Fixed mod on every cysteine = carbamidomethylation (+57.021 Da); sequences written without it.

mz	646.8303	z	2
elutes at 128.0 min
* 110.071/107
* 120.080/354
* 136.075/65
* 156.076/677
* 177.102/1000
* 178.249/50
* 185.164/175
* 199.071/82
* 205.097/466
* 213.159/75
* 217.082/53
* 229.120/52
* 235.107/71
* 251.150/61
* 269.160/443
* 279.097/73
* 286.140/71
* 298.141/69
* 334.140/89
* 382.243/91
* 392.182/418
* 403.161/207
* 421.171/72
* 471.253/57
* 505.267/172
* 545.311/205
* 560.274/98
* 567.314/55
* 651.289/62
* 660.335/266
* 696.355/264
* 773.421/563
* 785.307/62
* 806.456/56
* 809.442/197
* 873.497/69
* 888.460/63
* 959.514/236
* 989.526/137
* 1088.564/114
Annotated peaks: 110.071 imm H; 120.080 imm F; 136.075 imm Y; 156.076 y1; 177.102 a2; 185.164 internal-VI-CO; 199.071 internal-ES-H2O; 205.097 b2; 213.159 internal-VI; 217.082 internal-ES; 229.120 internal-ID; 251.150 y2-H2O; 269.160 y2; 279.097 internal-DY; 334.140 b3; 382.243 y3; 392.182 internal-IDY; 403.161 b4-H2O; 421.171 b4; 471.253 y8-H2O(2+); 505.267 internal-IDYL; 545.311 y4; 660.335 y5; 773.421 y6; 959.514 y8; 1088.564 y9
Suggested sequence: GFESVIDYLLH
Confidence: firm, 99%
Not ruled out: none close
Mods: none
Chemical formula: C61H89N13O18
Calculated mass: 1291.6449 Da
Error: +0.9 ppm
Backbone bonds with an ion: 9 of 10
Residues whose order the peaks leave open: G1-F2

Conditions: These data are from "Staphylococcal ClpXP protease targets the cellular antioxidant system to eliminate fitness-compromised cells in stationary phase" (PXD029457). The sample was sourced from Staphylococcus aureus. Protease used: trypsin. MS/MS acquired on Orbitrap Fusion Lumos.